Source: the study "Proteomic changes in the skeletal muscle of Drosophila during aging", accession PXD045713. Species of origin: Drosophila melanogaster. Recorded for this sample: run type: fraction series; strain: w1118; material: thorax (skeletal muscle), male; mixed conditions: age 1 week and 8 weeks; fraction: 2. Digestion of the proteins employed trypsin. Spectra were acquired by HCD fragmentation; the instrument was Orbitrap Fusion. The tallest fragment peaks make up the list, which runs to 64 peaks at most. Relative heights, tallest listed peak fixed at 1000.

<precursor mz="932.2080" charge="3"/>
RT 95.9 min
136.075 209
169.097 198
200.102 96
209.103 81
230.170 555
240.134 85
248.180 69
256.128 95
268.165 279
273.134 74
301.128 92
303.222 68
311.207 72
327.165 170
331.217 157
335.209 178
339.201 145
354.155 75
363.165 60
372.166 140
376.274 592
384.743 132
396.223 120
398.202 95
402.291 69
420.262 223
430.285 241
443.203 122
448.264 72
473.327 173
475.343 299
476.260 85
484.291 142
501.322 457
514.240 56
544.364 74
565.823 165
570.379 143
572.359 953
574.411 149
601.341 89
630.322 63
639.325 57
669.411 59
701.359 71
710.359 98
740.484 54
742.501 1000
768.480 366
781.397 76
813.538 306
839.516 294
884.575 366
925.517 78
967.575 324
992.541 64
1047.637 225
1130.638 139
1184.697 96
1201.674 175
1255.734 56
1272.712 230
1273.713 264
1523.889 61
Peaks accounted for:
| m/z | ion |
|---|---|
| 376.274 | y1 |
| 475.343 | y2 |
| 574.411 | y3 |
| 742.501 | y5 |
| 813.538 | y6 |
| 884.575 | y7 |
| 1047.637 | y8 |
| 1184.697 | y9 |
| 1255.734 | y10 |
| 331.217 | b1 |
| 430.285 | b2 |
| 501.322 | b3 |
| 572.359 | b4 |
| 669.411 | b5 |
| 768.480 | b6 |
| 839.516 | b7 |
| 967.575 | b8 |
| 1130.638 | b9 |
| 1201.674 | b10 |
| 1272.712 | b11 |
| 303.222 | a1 |
| 402.291 | a2 |
| 473.327 | a3 |
| 544.364 | a4 |
| 740.484 | a6 |
| 169.097 | int. AP |
| 200.102 | int. AQ |
| 209.103 | int. AH |
| 240.134 | int. AAP |
| 268.165 | int. APV |
| 273.134 | int. HY-CO |
| 301.128 | int. HY |
| 339.201 | int. VAAP |
| 363.165 | int. AQY |
| 372.166 | int. AHY |
| 396.223 | int. PVAQ |
| 443.203 | int. AHYA |
| 476.260 | int. PAVAH |
| 630.322 | int. PVAQYA |
| 639.325 | int. PAVAHY |
| 136.075 | immonium Y |
| 230.170 | intact tag |
| 1273.713 | b11 13C |
Putative IDs: {"[+229.1629]-TVAAPVAQYAAPAVAHYAAPAVVK[+229.1629]": "99%"}
Modified residues: a TMT 6/10/11-plex tag on the N-terminus and a TMT 6/10/11-plex tag on K24
Monoisotopic mass: 2793.5947 Da
Matched intensity: 81%
Order not fixed by the main ion series: P12-V14, P20-A21